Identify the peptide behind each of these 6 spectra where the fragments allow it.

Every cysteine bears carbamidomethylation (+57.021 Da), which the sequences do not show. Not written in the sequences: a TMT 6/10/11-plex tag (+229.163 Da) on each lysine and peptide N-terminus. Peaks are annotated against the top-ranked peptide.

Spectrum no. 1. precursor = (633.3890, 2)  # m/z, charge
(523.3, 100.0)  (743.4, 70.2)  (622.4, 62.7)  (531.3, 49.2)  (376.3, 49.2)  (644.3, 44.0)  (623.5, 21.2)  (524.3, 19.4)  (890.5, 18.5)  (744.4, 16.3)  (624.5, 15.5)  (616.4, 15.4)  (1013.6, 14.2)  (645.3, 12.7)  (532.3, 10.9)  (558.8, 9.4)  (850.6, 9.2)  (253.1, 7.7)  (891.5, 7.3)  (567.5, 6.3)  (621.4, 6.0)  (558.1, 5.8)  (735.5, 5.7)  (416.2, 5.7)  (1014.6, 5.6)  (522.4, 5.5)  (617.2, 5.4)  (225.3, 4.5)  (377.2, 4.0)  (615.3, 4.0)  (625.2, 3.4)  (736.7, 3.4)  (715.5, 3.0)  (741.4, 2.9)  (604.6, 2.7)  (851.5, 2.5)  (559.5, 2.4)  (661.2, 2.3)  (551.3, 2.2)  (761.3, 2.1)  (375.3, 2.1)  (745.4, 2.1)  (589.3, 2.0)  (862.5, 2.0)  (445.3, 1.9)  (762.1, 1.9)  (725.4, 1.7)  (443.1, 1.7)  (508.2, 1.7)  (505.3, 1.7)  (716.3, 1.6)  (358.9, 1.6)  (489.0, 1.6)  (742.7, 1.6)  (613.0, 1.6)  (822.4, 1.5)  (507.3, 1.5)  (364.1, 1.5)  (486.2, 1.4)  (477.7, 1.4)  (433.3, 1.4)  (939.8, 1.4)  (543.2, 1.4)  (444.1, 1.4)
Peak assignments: nothing assigned
Candidates, best first: none found

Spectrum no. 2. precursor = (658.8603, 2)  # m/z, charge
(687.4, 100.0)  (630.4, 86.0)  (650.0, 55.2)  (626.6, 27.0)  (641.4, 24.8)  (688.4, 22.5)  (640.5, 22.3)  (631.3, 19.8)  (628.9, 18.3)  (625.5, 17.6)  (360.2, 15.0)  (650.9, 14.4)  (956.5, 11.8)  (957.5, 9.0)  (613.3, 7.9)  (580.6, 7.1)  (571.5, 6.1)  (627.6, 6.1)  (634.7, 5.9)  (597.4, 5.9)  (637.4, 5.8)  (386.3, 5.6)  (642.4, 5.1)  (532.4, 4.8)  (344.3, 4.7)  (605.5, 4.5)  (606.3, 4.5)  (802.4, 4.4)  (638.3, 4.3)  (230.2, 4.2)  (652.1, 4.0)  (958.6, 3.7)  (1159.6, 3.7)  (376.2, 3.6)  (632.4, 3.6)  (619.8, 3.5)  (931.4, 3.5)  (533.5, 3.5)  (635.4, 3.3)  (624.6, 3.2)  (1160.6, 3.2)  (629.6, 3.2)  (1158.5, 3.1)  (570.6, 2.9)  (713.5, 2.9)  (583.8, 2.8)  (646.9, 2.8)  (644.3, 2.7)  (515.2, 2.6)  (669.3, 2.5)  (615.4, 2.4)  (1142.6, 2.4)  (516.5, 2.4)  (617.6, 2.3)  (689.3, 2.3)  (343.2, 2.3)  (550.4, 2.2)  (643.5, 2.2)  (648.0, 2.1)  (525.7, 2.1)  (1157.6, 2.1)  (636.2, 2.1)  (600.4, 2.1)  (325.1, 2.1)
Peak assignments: y7 (687.4), y8 (802.4), y9 (931.4), b1 (386.3), b2 (515.2), b3 (630.4), b9 (1142.6), y7-H2O (669.3), b3-NH3 (613.3), parent-H2O++ (650.0), b3 isotope (631.3), y7 isotope (688.4)
Candidates, best first:
1) REDPISAGSR	long shot

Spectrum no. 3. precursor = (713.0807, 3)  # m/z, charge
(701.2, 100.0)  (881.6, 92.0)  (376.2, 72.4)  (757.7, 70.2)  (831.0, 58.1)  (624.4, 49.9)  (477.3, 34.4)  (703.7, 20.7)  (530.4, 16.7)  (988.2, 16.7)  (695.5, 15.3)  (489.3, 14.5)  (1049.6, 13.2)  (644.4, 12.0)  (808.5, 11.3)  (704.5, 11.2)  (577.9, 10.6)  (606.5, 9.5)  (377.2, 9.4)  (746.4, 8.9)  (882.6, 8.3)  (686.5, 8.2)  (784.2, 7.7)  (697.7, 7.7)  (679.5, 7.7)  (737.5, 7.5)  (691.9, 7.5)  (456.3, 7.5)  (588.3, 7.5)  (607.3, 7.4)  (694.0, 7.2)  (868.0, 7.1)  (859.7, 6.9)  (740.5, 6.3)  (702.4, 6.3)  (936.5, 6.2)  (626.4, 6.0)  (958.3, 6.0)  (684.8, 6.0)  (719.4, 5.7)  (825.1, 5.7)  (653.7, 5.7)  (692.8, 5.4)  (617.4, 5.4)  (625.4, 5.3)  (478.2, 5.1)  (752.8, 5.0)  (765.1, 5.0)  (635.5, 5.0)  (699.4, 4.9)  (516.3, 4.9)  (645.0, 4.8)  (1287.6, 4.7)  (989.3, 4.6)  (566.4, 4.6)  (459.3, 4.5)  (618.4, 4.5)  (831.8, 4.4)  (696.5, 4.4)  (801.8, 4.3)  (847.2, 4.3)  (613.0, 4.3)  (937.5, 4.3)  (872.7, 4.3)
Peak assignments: y1 (376.2), y2 (477.3), y3 (624.4), y4 (737.5), b3 (588.3), b8++ (530.4), b10 (1287.6), b10++ (644.4), b11++ (701.2), b12++ (757.7), b13++ (831.0), b14++ (881.6), y2-H2O (459.3), y3-H2O (606.5), b9-H2O++ (577.9), y1 isotope (377.2), y2 isotope (478.2), y3 isotope (625.4)
Candidates, best first:
1) MNIIADATIDLLFTK	near certain

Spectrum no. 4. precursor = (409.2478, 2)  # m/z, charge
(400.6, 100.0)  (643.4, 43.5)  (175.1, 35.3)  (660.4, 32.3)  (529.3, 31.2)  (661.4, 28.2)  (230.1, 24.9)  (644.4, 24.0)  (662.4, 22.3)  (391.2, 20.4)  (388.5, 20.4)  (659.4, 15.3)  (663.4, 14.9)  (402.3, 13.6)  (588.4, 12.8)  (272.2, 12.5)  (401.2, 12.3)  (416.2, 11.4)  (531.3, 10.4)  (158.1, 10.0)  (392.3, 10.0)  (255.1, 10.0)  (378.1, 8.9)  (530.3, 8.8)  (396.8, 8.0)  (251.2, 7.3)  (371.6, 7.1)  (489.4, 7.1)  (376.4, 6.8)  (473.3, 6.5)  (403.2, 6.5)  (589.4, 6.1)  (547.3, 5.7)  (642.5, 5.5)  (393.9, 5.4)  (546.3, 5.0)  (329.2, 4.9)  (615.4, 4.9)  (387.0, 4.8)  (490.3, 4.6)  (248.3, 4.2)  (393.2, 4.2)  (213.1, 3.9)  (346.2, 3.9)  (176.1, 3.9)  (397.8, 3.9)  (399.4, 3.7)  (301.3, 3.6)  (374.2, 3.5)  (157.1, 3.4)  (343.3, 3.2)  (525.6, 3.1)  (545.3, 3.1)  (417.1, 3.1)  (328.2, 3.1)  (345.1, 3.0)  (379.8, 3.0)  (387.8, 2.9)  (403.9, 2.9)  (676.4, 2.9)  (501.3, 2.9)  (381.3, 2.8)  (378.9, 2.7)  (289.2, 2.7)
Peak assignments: nothing assigned
Candidates, best first: not identified

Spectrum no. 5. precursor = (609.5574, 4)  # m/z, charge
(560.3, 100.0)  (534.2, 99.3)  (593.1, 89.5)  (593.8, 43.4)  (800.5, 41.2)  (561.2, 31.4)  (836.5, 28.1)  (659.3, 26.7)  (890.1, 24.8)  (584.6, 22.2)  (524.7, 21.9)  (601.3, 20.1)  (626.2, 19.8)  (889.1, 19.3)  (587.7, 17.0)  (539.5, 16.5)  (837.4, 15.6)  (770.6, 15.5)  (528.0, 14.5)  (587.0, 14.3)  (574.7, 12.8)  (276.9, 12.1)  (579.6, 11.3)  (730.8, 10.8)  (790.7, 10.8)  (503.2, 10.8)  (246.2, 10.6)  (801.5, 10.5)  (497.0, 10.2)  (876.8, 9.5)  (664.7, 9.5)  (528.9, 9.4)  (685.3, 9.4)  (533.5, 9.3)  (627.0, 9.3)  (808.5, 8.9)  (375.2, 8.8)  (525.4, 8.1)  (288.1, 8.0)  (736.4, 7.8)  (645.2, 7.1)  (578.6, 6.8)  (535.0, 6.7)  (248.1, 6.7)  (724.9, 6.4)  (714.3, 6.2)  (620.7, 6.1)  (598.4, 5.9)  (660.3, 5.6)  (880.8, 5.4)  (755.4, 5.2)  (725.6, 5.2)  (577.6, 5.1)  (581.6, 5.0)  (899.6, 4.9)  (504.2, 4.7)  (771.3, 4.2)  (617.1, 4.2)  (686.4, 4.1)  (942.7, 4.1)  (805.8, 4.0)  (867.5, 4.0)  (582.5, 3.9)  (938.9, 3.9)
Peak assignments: nothing assigned
Candidates, best first: none found

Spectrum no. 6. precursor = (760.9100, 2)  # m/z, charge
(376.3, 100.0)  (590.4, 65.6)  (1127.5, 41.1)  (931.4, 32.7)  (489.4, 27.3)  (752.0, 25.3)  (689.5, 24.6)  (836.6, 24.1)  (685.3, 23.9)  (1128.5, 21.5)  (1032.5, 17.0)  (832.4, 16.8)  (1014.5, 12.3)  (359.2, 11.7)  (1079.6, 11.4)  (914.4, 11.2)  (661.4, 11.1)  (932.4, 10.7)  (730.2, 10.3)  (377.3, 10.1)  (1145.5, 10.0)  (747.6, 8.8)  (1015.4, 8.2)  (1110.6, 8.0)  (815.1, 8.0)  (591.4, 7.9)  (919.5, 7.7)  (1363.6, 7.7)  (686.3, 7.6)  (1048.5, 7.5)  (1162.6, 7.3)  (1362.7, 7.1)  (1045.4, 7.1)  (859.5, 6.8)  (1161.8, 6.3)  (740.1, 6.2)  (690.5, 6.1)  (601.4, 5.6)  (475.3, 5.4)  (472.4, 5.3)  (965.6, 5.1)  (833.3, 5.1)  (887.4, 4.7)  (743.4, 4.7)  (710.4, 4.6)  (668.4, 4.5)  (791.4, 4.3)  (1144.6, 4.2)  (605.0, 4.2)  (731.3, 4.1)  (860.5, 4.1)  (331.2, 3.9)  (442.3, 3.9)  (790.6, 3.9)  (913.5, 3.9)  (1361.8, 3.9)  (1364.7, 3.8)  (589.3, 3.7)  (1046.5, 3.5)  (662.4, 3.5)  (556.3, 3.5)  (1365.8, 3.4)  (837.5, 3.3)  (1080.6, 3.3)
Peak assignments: nothing assigned
Candidates, best first: none found

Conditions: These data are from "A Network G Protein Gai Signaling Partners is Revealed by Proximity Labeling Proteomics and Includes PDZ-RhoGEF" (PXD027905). Source organism: Homo sapiens. Enzymatic digestion was performed using trypsin. Spectra were acquired by CID fragmentation; the instrument was Orbitrap Fusion. Expect fragment mass errors of up to 0.5 m/z.